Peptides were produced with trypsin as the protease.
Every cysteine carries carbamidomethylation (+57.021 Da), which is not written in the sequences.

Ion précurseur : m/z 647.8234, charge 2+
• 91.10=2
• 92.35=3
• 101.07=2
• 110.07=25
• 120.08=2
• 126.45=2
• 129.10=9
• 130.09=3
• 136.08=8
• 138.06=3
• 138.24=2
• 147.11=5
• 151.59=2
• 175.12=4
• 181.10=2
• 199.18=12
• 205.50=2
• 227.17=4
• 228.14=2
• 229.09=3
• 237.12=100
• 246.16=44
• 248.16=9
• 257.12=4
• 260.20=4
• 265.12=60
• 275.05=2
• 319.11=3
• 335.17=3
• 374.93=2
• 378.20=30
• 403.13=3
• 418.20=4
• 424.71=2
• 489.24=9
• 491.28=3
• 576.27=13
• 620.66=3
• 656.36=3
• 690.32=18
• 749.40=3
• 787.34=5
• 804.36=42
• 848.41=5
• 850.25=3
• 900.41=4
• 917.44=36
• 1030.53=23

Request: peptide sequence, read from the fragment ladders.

Precursor neutral mass is 1293.632 Da (m/z 647.8234, charge state 2+).

y ladder from the C-terminus, baseline water + proton = 19.018:
y1 175.12: +156.10 = R
y2 246.16: +71.04 = A
y4 418.20: +172.04 = a gap (could be D + G, in either order)
y5 489.24: +71.04 = A
y6 576.27: +87.03 = S
y7 690.32: +114.05 = N
y8 804.36: +114.04 = N
y9 917.44: +113.08 = L/I
y10 1030.53: +113.09 = L/I
MH+ exceeds the last y ion by 264.11, corresponding to a gap (could be T + Y, in either order)

b ladder, read from the N-terminal end, beginning with a proton (1.007):
b2 265.12: +264.11 = a gap (could be T + Y, in either order)
b3 378.20: +113.08 = L/I
b4 491.28: +113.08 = L/I

What the steps support is [gap 264.11]LLNNSA[gap 172.04]AR; they leave the rest open. Leu and Ile weigh the same, so both are written L.

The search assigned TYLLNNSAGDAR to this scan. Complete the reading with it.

TY accounts for the 264.11 gap (calc. 264.111).
GD accounts for the 172.04 gap (calc. 172.048).
The whole peptide comes to 1293.631 Da, against 1293.632 measured.

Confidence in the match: 99%
Ions assigned: 175.12: y1; 246.16: y2; 418.20: y4; 489.24: y5; 576.27: y6; 690.32: y7; 804.36: y8; 917.44: y9; 1030.53: y10; 265.12: b2; 378.20: b3; 491.28: b4; 787.34: y8-NH3; 900.41: y9-NH3; 237.12: a2; 199.18: int(LL-CO); 227.17: int(LL); 228.14: int(LN); 229.09: int(NN); 136.08: imm Y